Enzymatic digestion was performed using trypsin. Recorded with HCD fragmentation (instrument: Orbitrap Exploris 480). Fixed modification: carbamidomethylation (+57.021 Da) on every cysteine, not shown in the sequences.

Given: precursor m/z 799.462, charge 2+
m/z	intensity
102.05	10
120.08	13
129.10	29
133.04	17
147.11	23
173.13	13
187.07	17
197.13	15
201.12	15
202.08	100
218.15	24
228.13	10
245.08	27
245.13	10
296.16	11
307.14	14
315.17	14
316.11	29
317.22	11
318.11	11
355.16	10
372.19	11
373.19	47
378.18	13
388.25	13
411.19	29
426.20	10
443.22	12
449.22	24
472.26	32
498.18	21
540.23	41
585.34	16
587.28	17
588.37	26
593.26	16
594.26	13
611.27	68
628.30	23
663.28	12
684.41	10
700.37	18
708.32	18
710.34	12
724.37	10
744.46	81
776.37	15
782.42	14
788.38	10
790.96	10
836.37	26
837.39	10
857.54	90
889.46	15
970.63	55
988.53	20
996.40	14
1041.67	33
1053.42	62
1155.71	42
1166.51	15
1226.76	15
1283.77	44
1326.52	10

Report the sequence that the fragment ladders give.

The precursor sits at m/z 799.462 with charge 2+, so the neutral mass is 1596.909 Da.

y series, C-terminal end first, starting from the mass of water plus a proton (19.018):
y1 147.11: +128.09 = K
y2 218.15: +71.04 = A
y3 317.22: +99.07 = V
y4 388.25: +71.03 = A
y6 588.37: +200.12 = a gap that fits L/I + S, or T + V (order open)
y(n) 744.46: +156.09 = a gap that fits R, or G + V (order open)
y(n) 857.54: +113.08 = L/I
y(n) 970.63: +113.09 = L/I
y(n) 1041.67: +71.04 = A
y(n) 1155.71: +114.04 = N
y(n) 1283.77: +128.06 = a gap that fits Q, or A + G (order open)
Gap from the last y ion to MH+: 314.15 = a gap that fits Q + W (order open)

In the b series, reading runs from the N-terminus and begins at a proton (1.007):
b2 202.08: +201.07 = a gap that fits N + S (order open)
b3 315.17: +113.09 = L/I
b4 372.19: +57.02 = G
b5 443.22: +71.03 = A
b7 628.30: +185.08 = a gap that fits A + N, or G + Q (order open)

That gives {201.07}LGANALL{156.09}{200.12}AVAK; these steps do not settle the rest. L is written for L/I.

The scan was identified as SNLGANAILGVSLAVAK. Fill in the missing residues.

Gap 201.07 -> SN (201.075)
Gap 156.09 -> GV (156.090)
Gap 200.12 -> SL (200.116)
Peptide mass: 1596.920 Da (calculated).

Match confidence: highly likely
Peak labels: y(1)-H2O 129.10, y(1) 147.11, y(2)-NH3 201.12, b(2) 202.08, y(2) 218.15, internal-NL 228.13, b(3) 315.17, y(3) 317.22, b(4)-NH3 355.16, b(4) 372.19, y(4) 388.25, b(5)-NH3 426.20, b(5) 443.22, y(6) 588.37, b(7) 628.30, y(8) 744.46, prec-NH3(2+) 790.96, y(9) 857.54, y(10) 970.63, y(11) 1041.67, y(12) 1155.71, y(14) 1283.77